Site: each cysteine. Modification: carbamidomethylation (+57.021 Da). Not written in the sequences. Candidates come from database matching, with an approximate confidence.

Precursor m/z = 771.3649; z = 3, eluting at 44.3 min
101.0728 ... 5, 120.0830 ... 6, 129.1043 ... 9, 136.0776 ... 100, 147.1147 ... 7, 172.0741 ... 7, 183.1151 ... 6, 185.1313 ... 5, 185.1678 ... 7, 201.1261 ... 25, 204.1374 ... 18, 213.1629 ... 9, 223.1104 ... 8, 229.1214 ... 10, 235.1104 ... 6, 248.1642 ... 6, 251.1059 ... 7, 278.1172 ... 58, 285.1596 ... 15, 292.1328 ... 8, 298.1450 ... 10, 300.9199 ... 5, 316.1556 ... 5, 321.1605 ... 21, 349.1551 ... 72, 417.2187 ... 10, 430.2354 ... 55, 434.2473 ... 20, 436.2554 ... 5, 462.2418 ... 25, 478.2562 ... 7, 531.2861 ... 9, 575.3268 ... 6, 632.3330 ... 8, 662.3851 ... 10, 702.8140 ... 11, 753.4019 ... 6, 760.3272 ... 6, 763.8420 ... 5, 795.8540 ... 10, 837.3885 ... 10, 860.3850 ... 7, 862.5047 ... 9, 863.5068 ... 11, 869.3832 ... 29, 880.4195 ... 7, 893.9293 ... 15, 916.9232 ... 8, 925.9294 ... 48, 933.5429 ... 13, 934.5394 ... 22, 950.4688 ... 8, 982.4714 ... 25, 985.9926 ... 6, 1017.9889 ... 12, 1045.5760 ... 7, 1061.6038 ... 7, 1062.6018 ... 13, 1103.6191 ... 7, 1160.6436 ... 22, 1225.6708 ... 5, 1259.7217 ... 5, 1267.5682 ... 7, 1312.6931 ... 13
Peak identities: y1 at 147.11, y2 at 204.14, y4 at 430.24, y5 at 531.29, y6 at 632.33, y8 at 880.42, y12 at 1267.57, y13^2 at 702.81, y14^2 at 760.33, y15^2 at 795.85, y16^2 at 869.38, y17^2 at 925.93, y18^2 at 982.47, y19^2 at 1017.99, b3 at 278.12, b4 at 349.16, b5 at 462.24, b6 at 575.33, y1-18 at 129.10, y3-17 at 316.16, y16-64^2 at 837.39, y16-18^2 at 860.39, y17-64^2 at 893.93, y17-18^2 at 916.92, y18-64^2 at 950.47, y19-64^2 at 985.99, a4 at 321.16, a5 at 434.25, int. GN at 172.07, int. AI at 185.13, int. YA at 235.11, int. GYA at 292.13, F immonium at 120.08, Y immonium at 136.08
Peptide: GGYAIIFADHGNSETM[Oxidation]TTPEGK (prob. 99%)
Molecular formula: C99H150N26O36S
Calculated monoisotopic mass: 2311.0427 Da
Intensity explained: 69%
Taxon: Carnobacterium divergens
Measured neutral mass: 2311.073 Da

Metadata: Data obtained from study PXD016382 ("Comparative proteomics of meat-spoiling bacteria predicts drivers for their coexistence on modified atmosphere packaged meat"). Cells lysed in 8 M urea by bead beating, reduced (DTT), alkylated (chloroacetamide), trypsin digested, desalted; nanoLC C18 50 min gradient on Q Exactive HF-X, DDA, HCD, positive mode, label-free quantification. Conditions of this sample: material: bacterial cells; medium: meat simulation medium; time: exponential growth phase. The peptides come from proteins digested with trypsin. Note that the data were acquired on Q Exactive HF-X with HCD fragmentation.